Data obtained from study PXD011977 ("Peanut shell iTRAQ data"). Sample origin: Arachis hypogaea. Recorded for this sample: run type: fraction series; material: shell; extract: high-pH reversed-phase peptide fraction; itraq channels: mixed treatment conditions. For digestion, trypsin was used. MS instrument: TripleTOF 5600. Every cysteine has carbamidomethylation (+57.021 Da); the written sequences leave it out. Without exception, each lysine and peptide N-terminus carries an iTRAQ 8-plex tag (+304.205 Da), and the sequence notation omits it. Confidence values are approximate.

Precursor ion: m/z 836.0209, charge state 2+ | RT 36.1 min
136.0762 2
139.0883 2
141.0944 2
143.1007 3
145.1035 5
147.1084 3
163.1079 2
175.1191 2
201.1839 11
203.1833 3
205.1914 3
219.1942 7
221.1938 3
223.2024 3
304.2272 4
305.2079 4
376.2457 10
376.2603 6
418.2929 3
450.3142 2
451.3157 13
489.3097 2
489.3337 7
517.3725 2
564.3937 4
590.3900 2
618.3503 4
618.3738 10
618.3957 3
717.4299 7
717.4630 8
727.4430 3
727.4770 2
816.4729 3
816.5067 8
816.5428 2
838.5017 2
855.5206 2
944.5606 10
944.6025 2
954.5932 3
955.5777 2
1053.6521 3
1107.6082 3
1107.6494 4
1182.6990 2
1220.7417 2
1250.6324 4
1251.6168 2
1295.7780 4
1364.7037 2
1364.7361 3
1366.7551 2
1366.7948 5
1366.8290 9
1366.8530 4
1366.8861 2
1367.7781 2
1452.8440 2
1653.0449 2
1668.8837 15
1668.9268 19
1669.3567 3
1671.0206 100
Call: ALEVVQYIK
Reliability: 99%
PTMs: only the fixed ones; Calculated mass: 1670.0228 Da; Matched intensity: 51%; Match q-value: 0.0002; Observed mass: 1670.027 Da
Assignments:
136.0762 2 imm(Y)
139.0883 2 none
141.0944 2 none
143.1007 3 none
145.1035 5 none
147.1084 3 none
163.1079 2 none
175.1191 2 none
201.1839 11 none
203.1833 3 none
205.1914 3 none
219.1942 7 none
221.1938 3 none
223.2024 3 none
304.2272 4 none
305.2079 4 none
376.2457 10 b1
376.2603 6 none
418.2929 3 none
450.3142 2 none
451.3157 13 y1
489.3097 2 none
489.3337 7 b2
517.3725 2 none
564.3937 4 y2
590.3900 2 a3
618.3503 4 none
618.3738 10 b3
618.3957 3 none
717.4299 7 none
717.4630 8 none
727.4430 3 none
727.4770 2 y3
816.4729 3 none
816.5067 8 b5
816.5428 2 none
838.5017 2 y4-NH3
855.5206 2 y4
944.5606 10 b6
944.6025 2 none
954.5932 3 y5
955.5777 2 none
1053.6521 3 y6
1107.6082 3 none
1107.6494 4 b7
1182.6990 2 y7
1220.7417 2 b8
1250.6324 4 none
1251.6168 2 none
1295.7780 4 y8
1364.7037 2 none
1364.7361 3 none
1366.7551 2 none
1366.7948 5 none
1366.8290 9 none
1366.8530 4 none
1366.8861 2 none
1367.7781 2 none
1452.8440 2 none
1653.0449 2 none
1668.8837 15 none
1668.9268 19 none
1669.3567 3 none
1671.0206 100 parent